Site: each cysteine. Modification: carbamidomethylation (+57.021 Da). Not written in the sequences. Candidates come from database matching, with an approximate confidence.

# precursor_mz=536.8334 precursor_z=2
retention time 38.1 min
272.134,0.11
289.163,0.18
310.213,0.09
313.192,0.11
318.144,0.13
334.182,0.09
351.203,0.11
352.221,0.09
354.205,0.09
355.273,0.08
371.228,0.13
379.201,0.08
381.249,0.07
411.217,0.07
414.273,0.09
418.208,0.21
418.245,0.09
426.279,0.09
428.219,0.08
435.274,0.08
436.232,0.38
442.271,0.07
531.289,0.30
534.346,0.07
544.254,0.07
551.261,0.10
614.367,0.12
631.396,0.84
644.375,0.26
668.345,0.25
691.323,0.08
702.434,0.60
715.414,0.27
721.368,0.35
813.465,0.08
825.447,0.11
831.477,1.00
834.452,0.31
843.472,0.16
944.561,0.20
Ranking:
  KIEAPVLFR (confident)
Molecular formula: C51H85N13O12 | Precursor error: +7.6 ppm | Share of listed intensity explained: 47% | Bonds covered: 6 of 8 | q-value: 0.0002 | Neutral mass: 1071.652 Da | Order not fixed by the main ion series: L7-R9
Identified fragments:
435.274	y_3+ +LFR
534.346	y_4+ +V
631.396	y_5+ +P
702.434	y_6+ +A
831.477	y_7+ +E
944.561	y_8+ +I
371.228	b_3+ +KIE
442.271	b_4+ +A
418.245	y_3-NH3+
614.367	y_5-NH3+
813.465	y_7-H2O+
354.205	b_3-NH3+
414.273	a_4+
310.213	int PVL
381.249	int APVL
Probably mixed in: LLQALIENR, charge 2, m/z 535.33; its peaks: y_2+ 289.163, y_3+ 418.208, y_4+ 531.289, y_5+ 644.375, y_6+ 715.414, y_7+ 843.472

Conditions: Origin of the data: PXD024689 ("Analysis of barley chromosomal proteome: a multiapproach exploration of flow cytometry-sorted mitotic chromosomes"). Sample: Hordeum vulgare. The study characterises the proteome of barley mitotic metaphase chromosomes purified by flow cytometric sorting, testing several nuclease-assisted protein extraction and peptide fractionation protocols. Enrichment of chromosomal proteins was assessed against the original root-tip homogenate and the chromosome-depleted fraction. Sample details: strain: Morex. enzyme=trypsin. The spectra were recorded on maXis.